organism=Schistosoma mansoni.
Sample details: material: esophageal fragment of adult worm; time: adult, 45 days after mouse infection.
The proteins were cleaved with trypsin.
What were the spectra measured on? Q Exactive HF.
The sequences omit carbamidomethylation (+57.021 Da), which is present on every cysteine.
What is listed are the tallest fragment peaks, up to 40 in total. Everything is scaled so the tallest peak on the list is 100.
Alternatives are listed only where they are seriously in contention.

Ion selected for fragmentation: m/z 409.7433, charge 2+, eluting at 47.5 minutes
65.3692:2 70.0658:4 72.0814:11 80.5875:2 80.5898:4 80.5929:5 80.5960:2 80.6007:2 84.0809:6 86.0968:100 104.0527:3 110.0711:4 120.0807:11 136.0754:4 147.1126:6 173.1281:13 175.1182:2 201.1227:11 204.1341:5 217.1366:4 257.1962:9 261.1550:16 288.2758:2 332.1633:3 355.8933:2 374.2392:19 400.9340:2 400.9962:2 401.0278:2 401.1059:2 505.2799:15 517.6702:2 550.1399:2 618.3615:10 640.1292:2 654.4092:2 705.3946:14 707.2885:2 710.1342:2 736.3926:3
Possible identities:
- LSLMLGGK | secure
PTMs: none | Formula: C36H67N9O10S | Matched intensity: 71% | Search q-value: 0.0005 | Neutral mass: 817.472 Da | Order taken from the database: none
Peak annotations:
65.3692 2 ?
70.0658 4 ?
72.0814 11 ?
80.5875 2 ?
80.5898 4 ?
80.5929 5 ?
80.5960 2 ?
80.6007 2 ?
84.0809 6 imm(K-NH3)
86.0968 100 imm(L/I)
104.0527 3 imm(M)
110.0711 4 ?
120.0807 11 ?
136.0754 4 ?
147.1126 6 y1
173.1281 13 a2
175.1182 2 ?
201.1227 11 b2
204.1341 5 y2
217.1366 4 ?
257.1962 9 ?
261.1550 16 y3
288.2758 2 ?
332.1633 3 int. SLM
355.8933 2 ?
374.2392 19 y4
400.9340 2 ?
400.9962 2 ?
401.0278 2 ?
401.1059 2 ?
505.2799 15 y5
517.6702 2 ?
550.1399 2 ?
618.3615 10 y6
640.1292 2 ?
654.4092 2 ?
705.3946 14 y7
707.2885 2 ?
710.1342 2 ?
736.3926 3 ?